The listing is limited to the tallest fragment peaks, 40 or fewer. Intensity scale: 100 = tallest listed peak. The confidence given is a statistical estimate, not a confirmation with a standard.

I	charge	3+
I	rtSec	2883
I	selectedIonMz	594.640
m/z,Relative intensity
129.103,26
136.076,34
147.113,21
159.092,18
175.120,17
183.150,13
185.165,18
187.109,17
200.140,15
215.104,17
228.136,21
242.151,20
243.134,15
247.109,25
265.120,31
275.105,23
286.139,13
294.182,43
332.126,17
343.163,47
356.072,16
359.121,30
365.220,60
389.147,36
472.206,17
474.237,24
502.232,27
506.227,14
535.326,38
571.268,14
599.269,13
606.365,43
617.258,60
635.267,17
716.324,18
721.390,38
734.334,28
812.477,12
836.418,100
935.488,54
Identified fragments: y1 147.113; y2 294.182; y3 365.220; y5 535.326; y6 606.365; y7 721.390; y8 836.418; y9 935.488; b6 635.267; b7 734.334; y1-H2O 129.103; b2-H2O 275.105; b3-H2O 332.126; b4-H2O 389.147; b5-H2O 502.232; b6-H2O 617.258; b7-H2O 716.324; a2 265.120; internal DV-CO 187.109; internal DV 215.104; internal GGL 228.136; internal AGI 242.151; internal GLD 286.139; internal GGLD 343.163; internal N[Deamidated]N[Deamidated]AG 359.121; immonium Y 136.076
Candidate: EYGGLDVLVN[Deamidated]N[Deamidated]AGIAFK (firm, 99%)
Modified residues: deamidation on N10 and deamidation on N11
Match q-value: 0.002
Source protein: Carbonyl reductase [NADPH] 1 (CBR1, P16152)
Location: 80-96
Protein's organism: Homo sapiens
Residues the ladder does not order: E1-D6, G13-I14

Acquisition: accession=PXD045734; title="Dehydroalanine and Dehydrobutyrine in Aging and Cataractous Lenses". Sample: Homo sapiens. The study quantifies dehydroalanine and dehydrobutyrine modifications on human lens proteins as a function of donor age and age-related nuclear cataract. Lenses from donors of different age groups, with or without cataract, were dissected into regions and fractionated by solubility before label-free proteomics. Experimental condition: material: lens fiber cells; extract: urea-insoluble fraction. Digestion was done with trypsin. The measurements used Q Exactive as the mass spectrometer and HCD for fragmentation.